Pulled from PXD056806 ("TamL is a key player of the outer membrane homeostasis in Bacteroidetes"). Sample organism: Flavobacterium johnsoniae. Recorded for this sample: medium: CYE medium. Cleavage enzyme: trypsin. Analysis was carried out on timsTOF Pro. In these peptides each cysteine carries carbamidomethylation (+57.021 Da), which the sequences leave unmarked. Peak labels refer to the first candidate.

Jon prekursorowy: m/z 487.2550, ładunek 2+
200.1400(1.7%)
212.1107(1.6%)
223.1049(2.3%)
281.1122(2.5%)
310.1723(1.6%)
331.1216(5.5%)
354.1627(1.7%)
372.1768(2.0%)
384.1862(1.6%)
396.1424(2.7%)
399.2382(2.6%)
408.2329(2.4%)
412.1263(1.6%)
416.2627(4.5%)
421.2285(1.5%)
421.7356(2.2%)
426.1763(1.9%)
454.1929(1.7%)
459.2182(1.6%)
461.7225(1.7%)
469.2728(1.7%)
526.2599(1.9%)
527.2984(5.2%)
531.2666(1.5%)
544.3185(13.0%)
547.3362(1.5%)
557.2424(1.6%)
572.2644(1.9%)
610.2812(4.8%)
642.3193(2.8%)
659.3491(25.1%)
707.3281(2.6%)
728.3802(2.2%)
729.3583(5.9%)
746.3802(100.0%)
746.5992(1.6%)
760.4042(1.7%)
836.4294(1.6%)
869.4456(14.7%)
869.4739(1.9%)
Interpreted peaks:
  200.1400 a2
  399.2382 y3-NH3
  416.2627 y3
  421.2285 y7-H2O²⁺
  527.2984 y4-NH3
  544.3185 y4
  642.3193 y5-NH3
  659.3491 y5
  728.3802 y6-H2O
  729.3583 y6-NH3
  746.3802 y6
Top candidate: NLSDQLQR (confidence 99%)
Mods: none
Molecular formula: C39H68N14O15
Monoisotopic mass: 972.4989 Da
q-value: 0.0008
Protein match: Putative cysteine ligase BshC (bshC, A5F9Z4)
Location: 470-477
Organism: Flavobacterium johnsoniae
Residues the ladder does not order: N1-L2, L6-R8